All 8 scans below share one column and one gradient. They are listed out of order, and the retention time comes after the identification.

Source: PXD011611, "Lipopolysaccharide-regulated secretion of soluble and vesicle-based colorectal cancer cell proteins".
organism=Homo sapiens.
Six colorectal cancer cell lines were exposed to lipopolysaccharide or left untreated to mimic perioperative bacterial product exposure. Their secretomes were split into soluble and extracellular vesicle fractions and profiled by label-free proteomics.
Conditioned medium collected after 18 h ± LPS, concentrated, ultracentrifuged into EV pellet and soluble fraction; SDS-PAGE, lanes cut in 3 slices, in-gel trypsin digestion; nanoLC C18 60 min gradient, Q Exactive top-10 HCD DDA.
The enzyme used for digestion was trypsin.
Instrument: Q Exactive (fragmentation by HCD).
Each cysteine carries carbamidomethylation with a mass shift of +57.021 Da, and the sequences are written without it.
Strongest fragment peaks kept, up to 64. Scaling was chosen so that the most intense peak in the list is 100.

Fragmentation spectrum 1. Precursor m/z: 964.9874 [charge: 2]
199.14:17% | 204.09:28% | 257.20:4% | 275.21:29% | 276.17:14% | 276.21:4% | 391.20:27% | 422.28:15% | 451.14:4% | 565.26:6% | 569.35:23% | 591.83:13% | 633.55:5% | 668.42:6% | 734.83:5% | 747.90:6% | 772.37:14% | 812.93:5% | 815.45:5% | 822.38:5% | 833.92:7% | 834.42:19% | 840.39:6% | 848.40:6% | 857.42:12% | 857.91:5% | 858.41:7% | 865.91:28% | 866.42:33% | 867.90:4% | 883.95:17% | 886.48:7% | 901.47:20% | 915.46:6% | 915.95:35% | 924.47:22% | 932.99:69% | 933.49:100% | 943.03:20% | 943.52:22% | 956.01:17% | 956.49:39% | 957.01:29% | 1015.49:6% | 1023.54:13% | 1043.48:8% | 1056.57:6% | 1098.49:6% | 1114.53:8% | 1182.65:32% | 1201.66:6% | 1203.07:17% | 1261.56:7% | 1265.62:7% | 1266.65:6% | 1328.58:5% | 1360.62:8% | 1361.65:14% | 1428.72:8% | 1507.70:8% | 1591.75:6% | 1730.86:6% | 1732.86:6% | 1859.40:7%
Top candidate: VVSTNYNQHAM[+15.9949]VFFKK
Probability: 0.99
Lower-ranked matches: none
Peak labels:
b2	199.14
y2-H2O	257.20
y2	275.21
y3	422.28
y4	569.35
y5	668.42
y6	815.45
y14-CH4SO++	833.92
y14-NH3++	857.42
y14++	865.91
y14++ M+1	866.42
y7	886.48
y15++	915.46
parent-CH4SO++	932.99
parent-CH4SO++ M+1	933.49
parent-NH3++	956.49
a9	1015.49
y8	1023.54
b9	1043.48
b10	1114.53
b11	1261.56
y10	1265.62
b12	1360.62
y11	1428.72
b13	1507.70
y14	1730.86
RT: 35.5 min

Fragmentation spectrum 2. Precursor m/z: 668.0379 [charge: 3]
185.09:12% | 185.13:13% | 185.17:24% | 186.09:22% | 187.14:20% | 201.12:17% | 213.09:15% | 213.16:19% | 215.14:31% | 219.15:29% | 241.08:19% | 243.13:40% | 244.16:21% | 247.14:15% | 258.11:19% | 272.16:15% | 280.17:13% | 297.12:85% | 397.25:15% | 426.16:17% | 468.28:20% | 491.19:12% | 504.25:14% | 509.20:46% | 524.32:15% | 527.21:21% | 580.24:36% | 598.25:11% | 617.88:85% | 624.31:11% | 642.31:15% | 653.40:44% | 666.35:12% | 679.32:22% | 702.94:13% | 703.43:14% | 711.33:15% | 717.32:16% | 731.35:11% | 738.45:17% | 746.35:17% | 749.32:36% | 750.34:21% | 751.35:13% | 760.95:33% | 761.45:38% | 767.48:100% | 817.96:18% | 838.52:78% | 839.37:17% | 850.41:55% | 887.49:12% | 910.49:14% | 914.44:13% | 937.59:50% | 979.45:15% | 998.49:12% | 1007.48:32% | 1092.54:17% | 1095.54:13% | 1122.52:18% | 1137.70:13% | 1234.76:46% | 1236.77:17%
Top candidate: [-17.0265]-QGQETAVAPSLVAPALNKPK
Probability: 0.99
Lower-ranked matches: none
Peak labels:
int(PS)	185.09
int(AL)	185.13
int(LV-CO)	185.17
int(GQ)	186.09
int(SL)	201.12
int(LV)	213.16
y2	244.16
int(QE)	258.11
int(TAV)	272.16
b3	297.12
int(PSLV)	397.25
b4	426.16
int(PSLVA)	468.28
b5-H2O	509.20
int(PALNK)	524.32
b5	527.21
b6-H2O	580.24
b6	598.25
y12++	617.88
y13++	653.40
y14++	702.94
y14++ M+1	703.43
y15++	738.45
b8-H2O	750.34
y7	767.48
y8	838.52
y9	937.59
y11	1137.70
y12	1234.76
Another precursor seems to contribute: LEIEPEWAYGK, 2+, precursor 667.84. Ions: b2 243.13, y5 624.31, y7 850.41, y8 979.45, y9 1092.54
RT: 54.5 min

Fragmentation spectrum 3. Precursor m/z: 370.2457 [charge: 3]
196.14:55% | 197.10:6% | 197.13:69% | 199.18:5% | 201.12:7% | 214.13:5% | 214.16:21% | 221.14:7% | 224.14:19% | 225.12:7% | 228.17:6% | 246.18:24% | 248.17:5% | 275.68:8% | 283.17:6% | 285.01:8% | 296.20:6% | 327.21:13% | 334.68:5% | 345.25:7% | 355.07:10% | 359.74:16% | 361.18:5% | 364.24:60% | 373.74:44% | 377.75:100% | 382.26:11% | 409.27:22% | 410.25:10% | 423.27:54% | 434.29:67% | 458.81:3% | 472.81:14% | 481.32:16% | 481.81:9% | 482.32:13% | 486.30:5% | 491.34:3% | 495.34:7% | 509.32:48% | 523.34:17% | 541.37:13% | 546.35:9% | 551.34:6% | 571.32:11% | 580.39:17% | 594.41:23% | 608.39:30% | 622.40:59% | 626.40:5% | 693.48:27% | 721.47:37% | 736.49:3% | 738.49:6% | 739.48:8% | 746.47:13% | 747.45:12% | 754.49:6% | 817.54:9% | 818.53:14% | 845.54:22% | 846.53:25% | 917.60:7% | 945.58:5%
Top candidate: QIIGRPVVVK
Probability: 0.99
Lower-ranked matches: none
Peak labels:
int(PV)	197.13
int(GR)	214.13
a2	214.16
b2-H2O	224.14
b2-NH3	225.12
y2-H2O	228.17
y2	246.18
b5-H2O++	275.68
int(PVV)	296.20
int(IGR)	327.21
y3	345.25
parent-H2O+++	364.24
b7-H2O++	373.74
y7++	377.75
b8-H2O++	423.27
y8++	434.29
b9-H2O++	472.81
b9++	481.81
y9-NH3++	482.32
y5	541.37
b5-NH3	551.34
b7-H2O	746.47
b7-NH3	747.45
y7	754.49
b8-H2O	845.54
b8-NH3	846.53
b9-NH3	945.58
RT: 33.0 min

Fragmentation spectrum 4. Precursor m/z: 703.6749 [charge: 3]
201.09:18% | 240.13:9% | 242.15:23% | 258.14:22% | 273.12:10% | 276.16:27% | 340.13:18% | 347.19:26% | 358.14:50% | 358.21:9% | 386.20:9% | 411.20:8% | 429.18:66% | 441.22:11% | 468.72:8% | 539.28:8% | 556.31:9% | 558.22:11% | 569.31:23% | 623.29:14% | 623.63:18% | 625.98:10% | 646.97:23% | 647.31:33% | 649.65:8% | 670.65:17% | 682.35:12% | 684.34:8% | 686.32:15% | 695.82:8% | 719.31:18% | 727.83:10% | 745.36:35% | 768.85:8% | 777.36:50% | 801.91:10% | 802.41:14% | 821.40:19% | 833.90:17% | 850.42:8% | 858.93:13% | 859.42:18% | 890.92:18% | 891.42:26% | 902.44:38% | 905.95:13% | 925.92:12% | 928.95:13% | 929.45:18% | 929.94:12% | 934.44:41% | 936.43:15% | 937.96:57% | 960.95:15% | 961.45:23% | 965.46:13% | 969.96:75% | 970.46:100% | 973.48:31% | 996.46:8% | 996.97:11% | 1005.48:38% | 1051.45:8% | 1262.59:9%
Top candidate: VAASNIVQM[+15.9949]KDDHDKM[+15.9949]FK
Probability: 0.99
Lower-ranked matches: none
Peak labels:
b3	242.15
int(ASN)	273.12
int(ASNI)	386.20
y6++	411.20
y3	441.22
y7++	468.72
b6-NH3	539.28
b6	556.31
y4	569.31
y15+++	623.29
y15+++ M+1	623.63
y16+++	646.97
y16+++ M+1	647.31
y17+++	670.65
parent-CH4SO+++	682.35
y5	684.34
y11-CH4SO++	695.82
y11-NH3++	719.31
y11++	727.83
y12-CH4SO++	745.36
y12-NH3++	768.85
y12++	777.36
y13-CH4SO++	801.91
y13-CH4SO++ M+1	802.41
y6	821.40
y13++	833.90
y14-CH4SO++	858.93
y14-CH4SO++ M+1	859.42
y14++	890.92
y14++ M+1	891.42
y15-CH4SO++	902.44
y15-NH3++	925.92
y15++	934.44
y7	936.43
y16-CH4SO++	937.96
y16-H2O++	960.95
y16-NH3++	961.45
y16++	969.96
y16++ M+1	970.46
y17-CH4SO++	973.48
y17-H2O++	996.46
y17-NH3++	996.97
y17++	1005.48
y8	1051.45
y10-CH4SO	1262.59
RT: 26.3 min

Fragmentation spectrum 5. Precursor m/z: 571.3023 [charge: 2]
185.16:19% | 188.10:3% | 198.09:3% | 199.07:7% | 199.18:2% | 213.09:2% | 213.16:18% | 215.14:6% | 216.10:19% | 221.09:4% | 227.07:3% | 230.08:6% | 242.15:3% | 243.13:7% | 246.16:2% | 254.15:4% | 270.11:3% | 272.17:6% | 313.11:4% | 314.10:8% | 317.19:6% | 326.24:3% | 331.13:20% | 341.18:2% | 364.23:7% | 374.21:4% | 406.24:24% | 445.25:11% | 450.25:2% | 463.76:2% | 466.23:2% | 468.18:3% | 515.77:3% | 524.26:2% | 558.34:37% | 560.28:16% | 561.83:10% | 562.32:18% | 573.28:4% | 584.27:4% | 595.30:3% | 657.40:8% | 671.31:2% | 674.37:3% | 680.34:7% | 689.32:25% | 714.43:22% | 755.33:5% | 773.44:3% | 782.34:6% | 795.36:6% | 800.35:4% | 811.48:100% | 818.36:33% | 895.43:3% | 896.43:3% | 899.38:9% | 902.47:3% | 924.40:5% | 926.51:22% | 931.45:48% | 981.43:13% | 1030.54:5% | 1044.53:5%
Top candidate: TNDPGVLQAAR
Probability: 0.99
Lower-ranked matches: none
Peak labels:
int(VL-CO)	185.16
a2	188.10
b2-H2O	198.09
b2-NH3	199.07
int(DP)	213.09
int(VL)	213.16
b2	216.10
int(ND)	230.08
int(LQ)	242.15
y2	246.16
int(PGV)	254.15
int(DPG)	270.11
b3-H2O	313.11
b3-NH3	314.10
y3	317.19
b3	331.13
y8++	406.24
y4	445.25
y9++	463.76
b5-NH3	468.18
y5	558.34
b6	584.27
y6	657.40
y7	714.43
y8	811.48
y9	926.51
RT: 29.6 min

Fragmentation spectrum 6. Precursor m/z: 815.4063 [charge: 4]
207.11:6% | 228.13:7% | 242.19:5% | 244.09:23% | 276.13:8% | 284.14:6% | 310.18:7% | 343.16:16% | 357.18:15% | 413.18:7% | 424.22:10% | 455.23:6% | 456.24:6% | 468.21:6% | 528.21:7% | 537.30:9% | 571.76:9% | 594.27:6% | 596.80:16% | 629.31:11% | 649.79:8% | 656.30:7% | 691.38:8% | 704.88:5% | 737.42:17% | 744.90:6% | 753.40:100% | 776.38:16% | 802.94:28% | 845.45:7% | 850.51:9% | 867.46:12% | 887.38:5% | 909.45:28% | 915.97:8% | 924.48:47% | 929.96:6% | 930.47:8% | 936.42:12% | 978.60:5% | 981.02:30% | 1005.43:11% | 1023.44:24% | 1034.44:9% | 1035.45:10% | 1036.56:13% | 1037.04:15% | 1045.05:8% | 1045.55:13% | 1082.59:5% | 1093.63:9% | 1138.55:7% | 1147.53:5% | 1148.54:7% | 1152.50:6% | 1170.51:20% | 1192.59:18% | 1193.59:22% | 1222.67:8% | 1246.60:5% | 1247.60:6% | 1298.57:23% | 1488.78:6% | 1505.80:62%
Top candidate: LKEEEFCSFQINEVPWEDKISILNYK
Probability: 0.99
Lower-ranked matches: none
Peak labels:
int(IN)	228.13
b2	242.19
int(NE)	244.09
int(FQ)	276.13
int(PW)	284.14
y2	310.18
int(NEV)	343.16
int(INE)	357.18
int(PWE)	413.18
y3	424.22
int(INEV)	456.24
int(PWED)	528.21
y4	537.30
b5	629.31
b10++	649.79
int(PWEDK)	656.30
y11++	704.88
y6	737.42
y12++	753.40
b6	776.38
y13++	802.94
y7	850.51
y14++	867.46
y15-NH3++	915.97
y15++	924.48
b7	936.42
y8	978.60
y16++	981.02
b8-H2O	1005.43
b8	1023.44
y17++	1045.05
y17++ M+1	1045.55
y9	1093.63
b9-H2O	1152.50
b9	1170.51
y10	1222.67
b10	1298.57
y12-NH3	1488.78
y12	1505.80
RT: 75.6 min

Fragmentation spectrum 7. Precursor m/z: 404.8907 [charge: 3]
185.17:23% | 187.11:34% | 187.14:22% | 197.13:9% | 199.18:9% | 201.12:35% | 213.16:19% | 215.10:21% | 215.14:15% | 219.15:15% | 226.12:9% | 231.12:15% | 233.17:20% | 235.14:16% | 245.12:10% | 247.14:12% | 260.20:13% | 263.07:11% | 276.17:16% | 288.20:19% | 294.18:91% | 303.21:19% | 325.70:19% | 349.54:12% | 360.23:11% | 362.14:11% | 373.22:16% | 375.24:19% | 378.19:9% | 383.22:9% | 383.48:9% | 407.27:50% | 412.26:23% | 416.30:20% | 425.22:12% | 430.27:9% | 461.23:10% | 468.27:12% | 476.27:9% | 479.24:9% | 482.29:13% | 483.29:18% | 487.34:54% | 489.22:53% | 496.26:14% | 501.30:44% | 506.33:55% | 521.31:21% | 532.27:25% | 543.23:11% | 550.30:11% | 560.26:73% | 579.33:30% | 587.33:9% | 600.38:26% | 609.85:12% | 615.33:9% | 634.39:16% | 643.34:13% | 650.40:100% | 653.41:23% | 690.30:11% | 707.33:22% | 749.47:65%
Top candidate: M[+15.9949]RGQAFVIFK
Probability: 0.99
Lower-ranked matches: none
Peak labels:
b4++	245.12
y2-H2O	276.17
y2	294.18
int(FVI)	360.23
y3	407.27
a4	461.23
b4	489.22
b5-CH4SO	496.26
y4	506.33
a5	532.27
b5-NH3	543.23
b5	560.26
b6-CH4SO	643.34
y5	653.41
b6-NH3	690.30
b6	707.33
RT: 45.0 min

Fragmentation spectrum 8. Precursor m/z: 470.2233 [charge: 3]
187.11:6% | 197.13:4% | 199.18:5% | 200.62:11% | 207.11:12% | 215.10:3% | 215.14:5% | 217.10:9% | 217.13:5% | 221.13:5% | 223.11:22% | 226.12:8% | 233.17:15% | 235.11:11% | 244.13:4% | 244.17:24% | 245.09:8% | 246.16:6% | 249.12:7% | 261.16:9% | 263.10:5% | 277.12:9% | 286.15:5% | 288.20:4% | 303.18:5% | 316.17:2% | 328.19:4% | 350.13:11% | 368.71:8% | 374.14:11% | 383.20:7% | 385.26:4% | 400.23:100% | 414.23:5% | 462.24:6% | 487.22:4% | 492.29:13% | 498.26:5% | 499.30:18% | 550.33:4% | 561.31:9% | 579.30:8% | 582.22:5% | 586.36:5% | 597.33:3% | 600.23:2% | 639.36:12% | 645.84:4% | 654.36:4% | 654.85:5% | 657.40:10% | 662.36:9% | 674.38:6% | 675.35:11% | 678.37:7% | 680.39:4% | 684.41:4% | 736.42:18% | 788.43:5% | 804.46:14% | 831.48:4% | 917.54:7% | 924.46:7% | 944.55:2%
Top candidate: SYSFDFYVPQR
Probability: 0.99
Lower-ranked matches: none
Peak labels:
y3++	200.62
a2	223.11
y2-NH3	286.15
y2	303.18
int(SFD)	350.13
y3-NH3	383.20
y3	400.23
y4	499.30
b5-H2O	582.22
b5	600.23
y5	662.36
y7	924.46
RT: 59.3 min